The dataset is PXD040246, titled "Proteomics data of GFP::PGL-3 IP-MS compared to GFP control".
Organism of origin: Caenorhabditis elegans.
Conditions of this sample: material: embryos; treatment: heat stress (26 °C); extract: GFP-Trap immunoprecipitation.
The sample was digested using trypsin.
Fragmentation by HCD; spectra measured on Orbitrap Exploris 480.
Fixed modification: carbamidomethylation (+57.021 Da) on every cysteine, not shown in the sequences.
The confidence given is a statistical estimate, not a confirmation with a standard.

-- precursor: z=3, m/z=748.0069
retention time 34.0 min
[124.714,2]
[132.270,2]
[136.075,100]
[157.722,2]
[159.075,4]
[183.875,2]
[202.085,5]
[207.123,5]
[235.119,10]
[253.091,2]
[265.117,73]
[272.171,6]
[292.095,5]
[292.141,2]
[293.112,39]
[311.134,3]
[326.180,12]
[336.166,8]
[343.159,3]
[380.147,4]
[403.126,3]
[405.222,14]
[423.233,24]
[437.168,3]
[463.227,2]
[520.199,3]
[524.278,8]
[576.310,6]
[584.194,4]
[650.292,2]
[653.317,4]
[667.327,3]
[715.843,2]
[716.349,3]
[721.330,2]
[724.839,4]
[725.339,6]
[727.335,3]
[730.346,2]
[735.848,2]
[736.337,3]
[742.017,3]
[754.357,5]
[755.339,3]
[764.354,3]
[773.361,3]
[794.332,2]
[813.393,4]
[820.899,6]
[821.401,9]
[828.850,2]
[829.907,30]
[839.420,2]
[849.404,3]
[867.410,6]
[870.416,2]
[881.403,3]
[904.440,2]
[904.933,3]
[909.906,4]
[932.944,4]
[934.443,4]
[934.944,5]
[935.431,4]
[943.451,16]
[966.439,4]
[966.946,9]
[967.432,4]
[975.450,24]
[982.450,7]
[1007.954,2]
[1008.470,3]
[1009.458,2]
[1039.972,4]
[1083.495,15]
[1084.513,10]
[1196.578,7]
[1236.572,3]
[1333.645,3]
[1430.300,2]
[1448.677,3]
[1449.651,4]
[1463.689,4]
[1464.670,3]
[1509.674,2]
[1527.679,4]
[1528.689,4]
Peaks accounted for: 136.075 -> Imm-Y; 265.117 -> a2; 293.112 -> b2; 829.907 -> y15 2+; 975.450 -> y18 2+; 423.233 -> y4; 943.451 -> y18-CH4SO 2+; 1083.495 -> y10; 405.222 -> y4-H2O; 326.180 -> y3; 235.119 -> PH internal; 821.401 -> y15-NH3 2+; 966.946 -> y18-NH3 2+; 524.278 -> y5; 336.166 -> TPH internal; 982.450 -> y9; 1196.578 -> y11; 576.310 -> PIDHI internal; 820.899 -> y15-H2O 2+; 725.339 -> y13 2+ M+1; 207.123 -> PH-CO internal; 292.095 -> SGM(+15.99) internal; 724.839 -> y13 2+; 653.317 -> y6; 380.147 -> b3; 584.194 -> b5; 1039.972 -> y19 2+; 966.439 -> y18-H2O 2+; 742.017 -> precursor-H2O 3+; 1333.645 -> y12; 520.199 -> b5-CH4SO; 1448.677 -> y13; 667.327 -> y12 2+; 437.168 -> b4; 716.349 -> y13-H2O 2+ M+1; 463.227 -> PIDH internal; 715.843 -> y13-H2O 2+; 253.091 -> DH internal; 794.332 -> b7; 292.141 -> PHG internal
Best hit: YESGM(+15.99)PIDHITNNTETPHGL
Posterior probability: 99%
Other possibilities: nothing close
Modified residues: oxidation on M5
Monoisotopic mass: 2241.0008 Da
Precursor error: -0.9 ppm
Intensity explained: 76%
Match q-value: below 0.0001
Protein's organism: Caenorhabditis elegans
Order not shown by the fragments: P6-I7, N12-T14, H18-L20